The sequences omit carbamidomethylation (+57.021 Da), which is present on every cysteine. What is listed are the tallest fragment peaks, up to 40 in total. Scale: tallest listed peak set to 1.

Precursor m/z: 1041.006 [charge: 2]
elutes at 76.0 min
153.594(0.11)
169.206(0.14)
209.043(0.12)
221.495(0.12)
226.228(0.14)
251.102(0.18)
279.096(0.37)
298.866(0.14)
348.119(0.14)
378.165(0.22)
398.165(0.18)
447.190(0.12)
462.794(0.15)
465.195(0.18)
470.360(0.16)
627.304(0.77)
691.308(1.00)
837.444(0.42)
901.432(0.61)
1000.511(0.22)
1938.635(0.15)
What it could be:
1. DYVSESTISVVPIPNDAM[+15.9949]K: high, 90%
PTMs: oxidation on M18
Molecular formula: C90H145N21O33S
Cleavages seen: 6 of 18
Protein match: Ribonuclease Y (rny, A0A0K2GHX4)
Protein positions: 217-235
Species: Nitrospira moscoviensis
Measured neutral mass: 2079.997 Da
Identified fragments:
ion	m/z
a2	251.102
b2	279.096
b3	378.165
internal PNDA	398.165
b4-H2O	447.190
b4	465.195
y6-CH4SO	627.304
y6	691.308
y8-CH4SO	837.444
y8	901.432
y9	1000.511

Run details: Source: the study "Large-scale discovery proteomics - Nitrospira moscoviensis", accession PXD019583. The sample comes from Nitrospira moscoviensis. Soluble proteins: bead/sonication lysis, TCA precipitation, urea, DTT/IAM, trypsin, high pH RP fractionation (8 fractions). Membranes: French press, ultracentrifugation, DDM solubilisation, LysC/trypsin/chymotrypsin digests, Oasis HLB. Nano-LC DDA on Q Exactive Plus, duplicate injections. Sample details: run type: fraction series; strain: M-1; genome: NZ_CP011801.1; material: cells; medium: NOB mineral salts medium with nitrite; setting: membrane bioreactor, steady state; extract: soluble protein fraction, high pH reversed-phase fractionated; fraction: high pH fraction 4. Protein digestion was performed with trypsin.